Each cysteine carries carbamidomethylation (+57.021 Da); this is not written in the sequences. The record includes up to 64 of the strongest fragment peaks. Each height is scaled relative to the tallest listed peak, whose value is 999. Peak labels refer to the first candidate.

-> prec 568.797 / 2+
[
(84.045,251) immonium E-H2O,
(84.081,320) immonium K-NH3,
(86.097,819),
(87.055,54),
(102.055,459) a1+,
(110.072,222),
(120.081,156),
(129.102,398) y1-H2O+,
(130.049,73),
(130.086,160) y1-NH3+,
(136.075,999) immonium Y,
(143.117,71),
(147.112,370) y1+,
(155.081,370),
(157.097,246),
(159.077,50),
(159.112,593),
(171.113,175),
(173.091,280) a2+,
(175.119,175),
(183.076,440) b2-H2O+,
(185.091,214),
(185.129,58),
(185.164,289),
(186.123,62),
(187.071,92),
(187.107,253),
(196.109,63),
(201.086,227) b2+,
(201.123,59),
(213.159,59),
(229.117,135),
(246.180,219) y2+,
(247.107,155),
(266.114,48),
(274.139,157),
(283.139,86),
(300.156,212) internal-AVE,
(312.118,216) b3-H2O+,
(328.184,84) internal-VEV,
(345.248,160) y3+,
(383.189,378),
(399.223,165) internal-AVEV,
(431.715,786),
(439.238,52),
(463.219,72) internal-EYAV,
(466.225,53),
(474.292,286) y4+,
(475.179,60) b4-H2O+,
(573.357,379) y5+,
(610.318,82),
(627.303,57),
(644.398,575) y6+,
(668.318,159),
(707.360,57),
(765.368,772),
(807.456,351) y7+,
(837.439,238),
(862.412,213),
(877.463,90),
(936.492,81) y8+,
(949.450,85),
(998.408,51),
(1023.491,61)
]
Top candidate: EAEYAVEVVK
Match probability: 99%
Formula: C51H81N11O18 | Cleavages seen: 8 of 9 | From protein: Coatomer subunit gamma (TGGT1_273370, S7V3E5) | Protein positions: 806-815 | Residues the ladder does not order: E1-A2

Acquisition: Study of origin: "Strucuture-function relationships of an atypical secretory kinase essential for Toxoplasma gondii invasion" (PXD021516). Sample source (organism): Toxoplasma gondii GT1. Proteolytic enzyme: trypsin. Instrument = Q Exactive Plus.